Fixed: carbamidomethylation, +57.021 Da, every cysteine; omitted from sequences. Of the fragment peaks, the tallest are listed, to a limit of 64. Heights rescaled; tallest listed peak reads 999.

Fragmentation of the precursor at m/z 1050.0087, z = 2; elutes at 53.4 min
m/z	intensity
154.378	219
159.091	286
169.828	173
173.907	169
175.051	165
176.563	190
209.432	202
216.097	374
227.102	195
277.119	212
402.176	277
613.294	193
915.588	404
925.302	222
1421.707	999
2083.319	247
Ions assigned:
* 613.294 = y10++
* 1421.707 = y12
* 216.097 = b2
* 402.176 = b3
* 227.102 = internal EP
* 277.119 = internal FE
* 159.091 = imm W
Interpretation: TNWFEPVGSEYKQVMQR [90%]
Calculated monoisotopic mass: 2097.9942 Da
Mass error: +4.1 ppm
Matched intensity: 56%
Cleavages seen: 4 of 16
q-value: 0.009
From protein: Dimethylglycine dehydrogenase, mitochondrial (DMGDH, Q9UI17)
Residues: 512-528
Taxon: Homo sapiens
Residues whose order the peaks leave open: T1-N2, F4-E5, P6-V7, G8-R17

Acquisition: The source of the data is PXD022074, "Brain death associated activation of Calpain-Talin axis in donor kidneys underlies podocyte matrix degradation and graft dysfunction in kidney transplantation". Origin (species): Homo sapiens. The sample: run type: fraction series; material: kidney cortex biopsy, pooled; fraction: gel slice 08. Digestion was done with trypsin. The instrument in this experiment was Q Exactive HF.